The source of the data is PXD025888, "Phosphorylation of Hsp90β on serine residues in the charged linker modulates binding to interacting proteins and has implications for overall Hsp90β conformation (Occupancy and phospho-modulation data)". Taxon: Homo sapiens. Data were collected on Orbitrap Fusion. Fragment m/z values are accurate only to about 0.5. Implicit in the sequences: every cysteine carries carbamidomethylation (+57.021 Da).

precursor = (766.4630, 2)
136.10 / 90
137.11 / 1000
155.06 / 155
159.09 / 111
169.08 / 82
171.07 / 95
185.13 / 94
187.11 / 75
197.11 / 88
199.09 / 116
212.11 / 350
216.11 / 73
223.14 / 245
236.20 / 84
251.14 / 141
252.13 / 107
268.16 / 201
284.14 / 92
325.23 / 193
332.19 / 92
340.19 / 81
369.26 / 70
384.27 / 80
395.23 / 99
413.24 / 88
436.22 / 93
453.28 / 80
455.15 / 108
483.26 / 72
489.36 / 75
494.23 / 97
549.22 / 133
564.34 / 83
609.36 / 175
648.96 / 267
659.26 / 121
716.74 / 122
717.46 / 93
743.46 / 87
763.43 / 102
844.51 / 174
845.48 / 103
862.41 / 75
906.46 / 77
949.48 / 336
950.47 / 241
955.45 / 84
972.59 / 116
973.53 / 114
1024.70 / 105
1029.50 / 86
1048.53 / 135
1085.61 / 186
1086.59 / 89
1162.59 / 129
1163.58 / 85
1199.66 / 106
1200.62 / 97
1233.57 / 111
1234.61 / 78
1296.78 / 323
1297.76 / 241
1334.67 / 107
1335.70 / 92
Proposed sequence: VK(+8)PNLQTFNTILK(+8)
Chance of being right: 0.98
Lower-ranked matches: none
Modifications: a heavy SILAC label on K2 and a heavy SILAC label on K13 | Share of listed intensity explained: 39% | Bonds covered: 8 of 12 | Source protein: Small ribosomal subunit protein mS39 (PTCD3, Q96EY7) | Residues: 328-340 | Species: Homo sapiens | Measured neutral mass: 1530.911 Da
Peak labels:
y1-H2O	137.11
y1	155.06
b2	236.20
y2-NH3	251.14
y2	268.16
b7²⁺	395.23
y11²⁺	648.96
y6	743.46
y7	844.51
y7 M+1	845.48
y8	972.59
y9	1085.61
y9 M+1	1086.59
y10	1199.66
y10 M+1	1200.62
y11	1296.78
y11 M+1	1297.76